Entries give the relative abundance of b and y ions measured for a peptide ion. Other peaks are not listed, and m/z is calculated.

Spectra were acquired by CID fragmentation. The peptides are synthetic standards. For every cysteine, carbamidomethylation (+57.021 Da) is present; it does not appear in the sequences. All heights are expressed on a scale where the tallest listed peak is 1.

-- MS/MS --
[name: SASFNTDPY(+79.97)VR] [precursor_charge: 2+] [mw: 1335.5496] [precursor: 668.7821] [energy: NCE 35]
# Peak m/z	RA	Annotation
246.1084	0.02	b3
274.1874	0.02	y2
365.1520	0.03	y5^2
393.1768	0.04	b4
472.6973	0.05	y7^2
507.2198	0.08	b5
517.2170	0.02	y3
546.2315	0.17	y8^2
589.7476	0.47	y9^2
608.2675	0.09	b6
614.2698	1.00	y4
625.2661	0.03	y10^2
723.2944	0.30	b7
729.2968	0.47	y5
830.3444	0.33	y6
944.3873	0.29	y7
1063.3768	0.01	b9
1091.4558	0.04	y8
1162.4452	0.02	b10
1178.4878	0.02	y9

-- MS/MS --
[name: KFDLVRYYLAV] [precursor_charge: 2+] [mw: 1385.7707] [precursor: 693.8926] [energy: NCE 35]
# Peak m/z	RA	Annotation
276.1707	0.02	b2
391.1976	0.06	b3
465.2708	0.01	y4
504.2816	0.02	b4
543.2925	0.16	b8^2
556.3110	0.01	y9^2
599.8346	1.00	b9^2
603.3501	0.07	b5
628.3341	0.04	y5
629.8452	0.03	y10^2
635.3531	0.30	b10^2
759.4512	0.06	b6
784.4352	0.09	y6
883.5036	0.08	y7
922.5145	0.06	b7
996.5877	0.11	y8
1085.5779	0.10	b8
1111.6146	0.12	y9
1198.6619	0.17	b9
1258.6830	0.21	y10

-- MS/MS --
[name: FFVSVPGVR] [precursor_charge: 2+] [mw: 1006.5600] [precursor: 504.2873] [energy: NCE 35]
# Peak m/z	RA	Annotation
295.1441	0.62	b2
331.2088	0.01	y3
357.2189	0.03	y7^2
394.2125	0.26	b3
428.2616	0.82	y4
430.7531	0.01	y8^2
481.2445	0.09	b4
527.3300	0.15	y5
580.3130	0.23	b5
614.3621	0.69	y6
713.4304	1.00	y7
860.4988	0.02	y8

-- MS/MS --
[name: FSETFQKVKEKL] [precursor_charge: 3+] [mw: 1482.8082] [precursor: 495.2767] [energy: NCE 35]
# Peak m/z	RA	Annotation
235.1077	0.09	b2
260.1969	0.02	y2
308.7050	0.01	y5^2
364.1503	0.03	b3
372.7525	0.03	y6^2
389.2395	0.02	y3
436.7818	0.03	y7^2
465.1980	0.02	b4
484.2478	0.07	b8^2
510.3160	0.07	y8^2
517.3344	0.04	y4
548.2953	0.02	b9^2
560.8398	0.32	y9^2
612.2664	0.07	b5
616.4028	0.30	y5
625.3611	0.53	y10^2
668.8772	1.00	y11^2
676.8641	0.28	b11^2
744.4978	0.01	y6

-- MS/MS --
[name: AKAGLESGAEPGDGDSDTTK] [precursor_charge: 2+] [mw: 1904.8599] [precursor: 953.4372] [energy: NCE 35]
# Peak m/z	RA	Annotation
349.2082	0.05	y3
441.2820	0.03	b5
464.2351	0.02	y4
551.2672	0.21	y5
570.3246	0.07	b6
657.3566	0.06	b7
666.2941	0.02	y6
714.3781	0.04	b8
723.3156	0.40	y7
785.4152	0.12	b9
818.3527	0.01	y17^2
838.3425	0.05	y8
853.8712	0.03	y18^2
880.3845	0.02	b19^2
895.3640	0.04	y9
914.4578	0.71	b10
917.9187	0.03	y19^2
992.4167	1.00	y10
1011.5106	0.02	b11
1068.5320	0.02	b12
1121.4594	0.12	y11
1183.5590	0.34	b13
1192.4965	0.07	y12
1240.5804	0.01	b14
1249.5178	0.19	y13
1336.5499	0.24	y14
1355.6074	0.17	b15
1465.5925	0.08	y15
1557.6664	0.07	b17
1635.6980	0.06	y17
1658.7140	0.01	b18
1706.7351	0.04	y18
1759.7617	0.02	b19

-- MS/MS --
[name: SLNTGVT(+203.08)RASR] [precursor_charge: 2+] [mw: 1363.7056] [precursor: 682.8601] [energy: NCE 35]
# Peak m/z	RA	Annotation
201.1234	0.01	b2
262.1510	0.02	y2
315.1663	0.02	b3
333.1881	0.04	y3
397.2118	0.01	y5^2
446.7460	0.04	y6^2
473.2354	0.04	b5
475.2567	0.05	y7^2
489.2892	0.03	y4
516.7697	0.03	b8^2
525.7805	0.05	y8^2
552.2882	0.01	b9^2
572.3038	1.00	b6
582.8020	0.26	y9^2
639.3441	0.06	y10^2
793.4163	0.03	y5
949.5062	0.03	y7
1032.5320	0.05	b8
1050.5538	0.02	y8
1103.5691	0.02	b9
1190.6012	0.17	b10

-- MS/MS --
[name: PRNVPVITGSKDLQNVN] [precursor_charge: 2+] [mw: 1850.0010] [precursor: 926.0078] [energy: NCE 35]
# Peak m/z	RA	Annotation
368.2041	0.03	b3
439.2664	0.06	b8^2
467.2725	0.11	b4
467.7771	0.02	b9^2
587.3148	0.02	y5
663.3937	0.13	b6
689.3961	0.03	b13^2
753.4254	0.09	b14^2
776.4777	0.22	b7
799.4308	0.01	y15^2
810.4468	0.10	b15^2
830.4366	0.02	y7
859.9810	1.00	b16^2
877.5254	0.11	b8
917.4687	0.31	y8
934.5469	0.03	b9
974.4902	0.04	y9
1021.5789	0.03	b10
1075.5378	0.07	y10
1149.6738	0.10	b11
1188.6219	0.05	y11
1264.7008	0.17	b12
1377.7849	0.05	b13
1384.7430	0.07	y13
1505.8435	0.02	b14

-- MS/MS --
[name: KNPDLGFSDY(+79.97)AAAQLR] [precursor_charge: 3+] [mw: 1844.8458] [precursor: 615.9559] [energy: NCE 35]
# Peak m/z	RA	Annotation
175.1190	0.03	y1
208.6344	0.02	y3^2
228.1161	0.02	b4^2
243.1452	0.10	b2
244.1530	0.06	y4^2
279.6715	0.02	y5^2
284.6581	0.01	b5^2
288.2030	0.29	y2
313.1689	0.02	b6^2
315.1901	0.03	y6^2
340.1979	0.01	b3
386.7030	0.03	b7^2
416.2616	0.48	y3
430.2191	0.06	b8^2
436.7049	0.04	y7^2
455.2249	0.07	b4
487.2987	1.00	y4
494.2184	0.39	y8^2
537.7344	0.57	y9^2
558.3358	0.76	y5
568.3090	0.16	b5
609.2474	0.14	b10^2
611.2686	0.01	y10^2
625.3304	0.08	b6
629.3729	0.34	y6
639.7794	0.16	y11^2
644.7659	0.64	b11^2
680.2845	0.71	b12^2
696.3214	0.09	y12^2
715.8030	0.51	b13^2
753.8348	0.02	y13^2
772.3988	0.34	b7
779.8323	0.30	b14^2
802.3613	0.26	y14^2
836.3743	0.63	b15^2
859.4308	0.21	b8
872.4026	0.11	y7
974.4578	0.07	b9
987.4296	0.11	y8
1074.4615	0.03	y9
1217.4874	0.02	b10
1288.5245	0.01	b11